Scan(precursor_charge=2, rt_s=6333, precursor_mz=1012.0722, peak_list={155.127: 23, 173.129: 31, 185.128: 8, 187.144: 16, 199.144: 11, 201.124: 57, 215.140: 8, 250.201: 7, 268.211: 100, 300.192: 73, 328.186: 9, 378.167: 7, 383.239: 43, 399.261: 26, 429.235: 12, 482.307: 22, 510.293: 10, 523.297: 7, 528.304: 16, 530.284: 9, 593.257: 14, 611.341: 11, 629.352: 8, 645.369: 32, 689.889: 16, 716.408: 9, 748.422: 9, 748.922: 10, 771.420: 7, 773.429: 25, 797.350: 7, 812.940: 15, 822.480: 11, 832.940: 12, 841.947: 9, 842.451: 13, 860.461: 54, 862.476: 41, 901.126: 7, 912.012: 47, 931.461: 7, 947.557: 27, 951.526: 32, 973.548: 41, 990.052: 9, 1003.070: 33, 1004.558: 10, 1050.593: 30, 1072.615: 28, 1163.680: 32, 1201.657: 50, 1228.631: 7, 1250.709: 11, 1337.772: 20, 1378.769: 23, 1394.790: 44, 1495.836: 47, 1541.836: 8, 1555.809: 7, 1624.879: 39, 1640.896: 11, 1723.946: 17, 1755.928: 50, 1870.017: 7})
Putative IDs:
1. TVVVETGK[+8.0142]EVISGAYVDLK[+8.0142] (confidence 0.99)
Modified residues: a heavy SILAC label on K8 and a heavy SILAC label on K19 | Protein match: Peroxisomal multifunctional enzyme type 2 (Mfe2, Q9VXJ0) | Protein's organism: Drosophila melanogaster | Observed mass: 2022.130 Da | Order not shown by the fragments: T1-V2
Annotation: 268.211 [y(2)], 300.192 [b(3)], 201.124 [b(2)], 860.461 [y(8)], 1755.928 [b(17)], 1201.657 [y(11)], 1495.836 [y(14)], 912.012 [y(17)++], 1394.790 [y(13)], 383.239 [y(3)], 862.476 [y(16)++], 973.548 [y(9)], 1624.879 [y(15)], 1003.070 [p-H2O++], 951.526 [b(9)], 645.369 [y(5)], 1163.680 [b(11)], 173.129 [a(2)], 1050.593 [b(10)], 1072.615 [y(10)], 399.261 [b(4)], 773.429 [y(7)], 155.127 [y(1)], 1378.769 [b(14)], 482.307 [y(4)], 1337.772 [y(12)], 1723.946 [y(16)], 528.304 [b(5)], 689.889 [b(14)++], 812.940 [y(15)++], 842.451 [y(8)-H2O], 429.235 [int(VVET)], 1640.896 [b(16)], 822.480 [b(8)], 611.341 [b(6)-H2O], 199.144 [int(VV)], 1250.709 [b(12)], 510.293 [b(5)-H2O], 748.922 [y(14)++ isotope], 748.422 [y(14)++], 328.186 [int(VVE)], 716.408 [y(6)], 629.352 [b(6)], 1541.836 [b(15)], 250.201 [y(2)-H2O], 771.420 [b(15)++], 378.167 [int(YVD)]

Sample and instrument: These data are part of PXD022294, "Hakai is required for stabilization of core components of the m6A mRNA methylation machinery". The sample was obtained from Drosophila melanogaster. The sample: strain: S2R+; material: cells; silac mix: Hakai knockdown (heavy) vs lacZ control knockdown (light), forward. Peptides were generated by digestion with trypsin. These are HCD spectra acquired on Q Exactive Plus.